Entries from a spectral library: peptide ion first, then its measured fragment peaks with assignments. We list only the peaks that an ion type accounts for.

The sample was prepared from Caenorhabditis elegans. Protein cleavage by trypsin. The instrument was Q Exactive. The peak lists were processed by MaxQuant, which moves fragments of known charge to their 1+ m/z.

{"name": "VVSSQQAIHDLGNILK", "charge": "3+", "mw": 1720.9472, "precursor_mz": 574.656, "peakList": [[171.149, 1000, "a2"], [1523.816, 616, "y14"], [199.144, 233, "b2"], [909.513, 196, "y8"], [147.112, 119, "y1"], [1022.597, 110, "y9"], [772.452, 101, "y7"], [1622.881, 86, "y15"], [260.197, 74, "y2"], [1436.789, 55, "y13"], [1093.631, 53, "y10"], [666.871, 44, "y12-NH3^2"], [753.899, 39, "y14-NH3^2"], [657.434, 38, "y6"]]}
Chance of being right: 0.99